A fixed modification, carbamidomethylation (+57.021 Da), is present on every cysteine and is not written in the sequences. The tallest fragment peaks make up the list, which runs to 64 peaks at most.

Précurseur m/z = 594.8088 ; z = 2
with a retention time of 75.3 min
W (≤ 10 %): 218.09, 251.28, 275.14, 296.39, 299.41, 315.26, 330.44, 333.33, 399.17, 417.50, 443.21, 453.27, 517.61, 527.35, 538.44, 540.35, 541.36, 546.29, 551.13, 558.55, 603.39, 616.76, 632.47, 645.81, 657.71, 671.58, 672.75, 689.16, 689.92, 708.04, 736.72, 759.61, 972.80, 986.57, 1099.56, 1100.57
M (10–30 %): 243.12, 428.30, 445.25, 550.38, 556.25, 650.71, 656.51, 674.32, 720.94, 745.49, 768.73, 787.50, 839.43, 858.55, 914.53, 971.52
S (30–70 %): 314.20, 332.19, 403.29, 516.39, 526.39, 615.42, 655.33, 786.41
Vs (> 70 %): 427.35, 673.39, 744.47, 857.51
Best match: DSEIEVLAGGKA (secure)
Modifications: none
Elemental formula: C50H85N13O20
Theoretical neutral mass: 1187.6034 Da
Precursor error: -0.3 ppm
Bond coverage: 9 of 11
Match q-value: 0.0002
Protein: Probable delta-1-pyrroline-5-carboxylate dehydrogenase (SPBC24C6.04, O74766)
Measured neutral mass: 1187.603 Da
Annotation:
  218.09 y2
  275.14 y3
  314.20 y4-18 or b3-18
  332.19 b3 or y4
  403.29 y5
  445.25 b4
  516.39 y6
  546.29 a5
  550.38 b11^2
  556.25 b5-18
  615.42 y7
  655.33 b6-18
  656.51 b6-18 M+1
  673.39 b6
  674.32 b6 M+1
  744.47 y8
  745.49 y8 M+1
  786.41 b7
  787.50 b7 M+1
  839.43 b8-18
  857.51 y9
  858.55 y9 M+1
  914.53 b9
  971.52 b10
  986.57 y10
  1099.56 b11

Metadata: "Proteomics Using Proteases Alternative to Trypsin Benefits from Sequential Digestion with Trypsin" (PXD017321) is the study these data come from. The sample material stems from Schizosaccharomyces pombe OY26. Measured on LTQ Orbitrap Elite (CID). The fragment scans are low resolution (about ±0.5 m/z).